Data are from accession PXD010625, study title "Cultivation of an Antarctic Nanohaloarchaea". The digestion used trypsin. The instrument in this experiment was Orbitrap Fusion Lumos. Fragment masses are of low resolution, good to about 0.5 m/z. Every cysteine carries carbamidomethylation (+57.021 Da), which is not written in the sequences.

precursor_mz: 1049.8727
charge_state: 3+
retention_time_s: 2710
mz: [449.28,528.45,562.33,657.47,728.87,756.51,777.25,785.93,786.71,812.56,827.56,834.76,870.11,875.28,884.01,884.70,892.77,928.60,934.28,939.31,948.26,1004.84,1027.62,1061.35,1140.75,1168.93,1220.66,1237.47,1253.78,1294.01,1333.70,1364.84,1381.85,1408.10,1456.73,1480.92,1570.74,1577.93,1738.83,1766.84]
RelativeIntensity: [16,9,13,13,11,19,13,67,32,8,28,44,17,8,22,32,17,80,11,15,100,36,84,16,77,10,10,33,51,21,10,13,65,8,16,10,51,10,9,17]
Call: DAFDIIHERTEENPVQILVTAVENAAPR, very high
Modified residues: none
Chemical formula: C137H219N39O46
Calculated mass: 3146.5996 Da
Mass error: -1.1 ppm
Intensity explained: 87%
Bond coverage: 17 of 27
Measured neutral mass: 3146.596 Da
Order not shown by the fragments: D1-F3, E8-E12, N24-R28
Identified fragments:
ion	m/z
y5	528.45
y6	657.47
y7	756.51
y8	827.56
y9	928.60
y10	1027.62
y11	1140.75
y12	1253.78
y13	1381.85
y14	1480.92
y15	1577.93
y21^2	1168.93
y22^2	1237.47
y23^2	1294.01
y25^2	1408.10
b4	449.28
b5	562.33
b7	812.56
b12	1456.73
b12^2	728.87
b13	1570.74
b13^2	785.93
b14^2	834.76
b15	1766.84
b15^2	884.01
b16^2	948.26
b17^2	1004.84
b18^2	1061.35
y13-NH3	1364.84
b15-H2O^2	875.28
b16-H2O^2 or y25^3	939.31